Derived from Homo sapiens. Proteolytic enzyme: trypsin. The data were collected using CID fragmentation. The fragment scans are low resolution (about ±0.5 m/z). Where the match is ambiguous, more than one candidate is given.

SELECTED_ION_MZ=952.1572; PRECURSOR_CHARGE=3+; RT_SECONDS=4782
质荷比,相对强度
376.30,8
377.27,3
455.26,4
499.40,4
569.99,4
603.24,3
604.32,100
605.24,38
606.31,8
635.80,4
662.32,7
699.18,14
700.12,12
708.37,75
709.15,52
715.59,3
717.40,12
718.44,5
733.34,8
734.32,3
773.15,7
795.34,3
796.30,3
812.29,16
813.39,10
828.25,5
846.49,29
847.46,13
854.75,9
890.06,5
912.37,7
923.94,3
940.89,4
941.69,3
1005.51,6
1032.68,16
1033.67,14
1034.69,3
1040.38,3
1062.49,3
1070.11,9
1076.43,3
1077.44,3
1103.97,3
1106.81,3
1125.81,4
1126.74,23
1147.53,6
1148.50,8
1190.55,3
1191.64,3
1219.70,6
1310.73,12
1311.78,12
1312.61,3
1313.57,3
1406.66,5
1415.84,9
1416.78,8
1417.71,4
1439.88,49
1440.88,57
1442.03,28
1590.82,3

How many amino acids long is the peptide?
It has 20 residues.

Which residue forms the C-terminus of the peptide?
The residue is lysine (K).

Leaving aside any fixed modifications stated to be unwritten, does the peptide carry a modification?
Yes, the following: a TMT 6/10/11-plex tag on the N-terminus and a TMT 6/10/11-plex tag on K20.

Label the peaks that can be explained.
376.30 y1 +K[+229.1629] | 604.32 y3 +PM | 717.40 y4 +L | 1076.43 y7 +DDE | 1190.55 y8 +N | 1415.84 y10 +PQ | 708.37 y10 2+ | 773.15 y11 2+ +E | 854.75 y12 2+ +Y | 499.40 b3 +[+229.1629]-GVI | 662.32 b4 +Y | 733.34 b5 +A | 1032.68 b7 +LW | 1147.53 b8 +D | 1310.73 b9 +Y | 1439.88 b10 +E | 890.06 b13 2+ +PQN | 715.59 b5-H2O | 846.49 y5 or b6 | 605.24 y3 isotope | 718.44 y4 isotope | 734.32 b5 isotope | 1311.78 b9 isotope | 1416.78 y10 isotope

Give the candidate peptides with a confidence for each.
* [+229.1629]-GVIYALWDYEPQNDDELPMK[+229.1629] (confidence 0.90)